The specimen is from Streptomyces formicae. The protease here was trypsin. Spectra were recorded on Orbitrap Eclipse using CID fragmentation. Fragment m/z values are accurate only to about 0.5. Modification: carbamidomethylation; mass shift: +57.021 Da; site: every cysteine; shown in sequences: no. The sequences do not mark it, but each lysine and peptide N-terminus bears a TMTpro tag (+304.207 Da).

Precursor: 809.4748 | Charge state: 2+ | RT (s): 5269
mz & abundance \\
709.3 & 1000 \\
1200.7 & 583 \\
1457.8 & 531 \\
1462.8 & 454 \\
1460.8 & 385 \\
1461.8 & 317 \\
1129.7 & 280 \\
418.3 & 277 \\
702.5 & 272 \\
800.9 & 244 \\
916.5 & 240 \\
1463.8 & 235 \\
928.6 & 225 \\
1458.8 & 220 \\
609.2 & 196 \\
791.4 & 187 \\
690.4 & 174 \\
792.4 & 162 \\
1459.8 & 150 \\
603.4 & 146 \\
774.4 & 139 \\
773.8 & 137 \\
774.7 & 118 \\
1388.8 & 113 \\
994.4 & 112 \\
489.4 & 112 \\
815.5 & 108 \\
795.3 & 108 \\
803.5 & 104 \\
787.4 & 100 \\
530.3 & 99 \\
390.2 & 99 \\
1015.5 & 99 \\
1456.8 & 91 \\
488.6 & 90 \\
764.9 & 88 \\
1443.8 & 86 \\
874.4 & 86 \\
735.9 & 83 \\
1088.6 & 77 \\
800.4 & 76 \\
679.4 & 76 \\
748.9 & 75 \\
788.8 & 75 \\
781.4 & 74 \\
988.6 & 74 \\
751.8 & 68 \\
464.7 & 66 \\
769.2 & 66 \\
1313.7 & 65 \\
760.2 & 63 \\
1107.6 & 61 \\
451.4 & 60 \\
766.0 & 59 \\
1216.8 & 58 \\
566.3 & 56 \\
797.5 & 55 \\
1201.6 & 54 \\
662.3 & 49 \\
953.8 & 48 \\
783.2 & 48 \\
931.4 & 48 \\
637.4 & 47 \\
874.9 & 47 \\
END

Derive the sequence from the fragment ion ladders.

Given a precursor m/z of 809.4748 and a charge of 2+, the neutral mass equals 1616.935 Da.

y ladder from the C-terminus, baseline water + proton = 19.018:
y 530.3: +511.3 = a stretch that the mass alone does not identify
y 690.4: +160.1 = C(+57.02)
y 803.5: +113.1 = L/I
y 916.5: +113.0 = L/I
y 1015.5: +99.0 = V
y 1129.7: +114.2 = N
y 1200.7: +71.0 = A
Subtracting the last y ion from MH+: 417.2 = L/I with the terminal +304.21

Start at 1.007 (a proton) and follow the b series from the N-terminus:
b1 418.3: +417.3 = L/I with the terminal +304.21
b2 489.4: +71.1 = A
b3 603.4: +114.0 = N
b4 702.5: +99.1 = V
b5 815.5: +113.0 = L/I
b6 928.6: +113.1 = L/I
b7 1088.6: +160.0 = C(+57.02)
b 1216.8: +128.2 = a gap, perhaps Q, or A + G
b 1443.8: +227.0 = a gap, perhaps A + R, or L/I + N, or Q + V
What is left from the last b ion to MH+ less water: 156.1 = R

Putting the steps together: LANVLLC{128.2}{227.0}R. This is not a full sequence. I and L are not distinguished.

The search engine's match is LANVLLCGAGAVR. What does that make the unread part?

128.2 Da is GA, whose residues add up to 128.059.
227.0 Da is GAV, whose residues add up to 227.127.
The whole peptide comes to 1616.936 Da, against 1616.935 measured.

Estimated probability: 99%
Fragment assignments:
1200.7  y12
1129.7  y11
418.3  b1
702.5  b4
916.5  y9
928.6  b6
690.4  y7
603.4  b3
489.4  b2
815.5  b5
803.5  y8
530.3  y6
390.2  a1
1015.5  y10
1443.8  b12
1088.6  b7
800.4  prec-H2O++
1216.8  b9
797.5  b5-H2O
1201.6  y12 iso1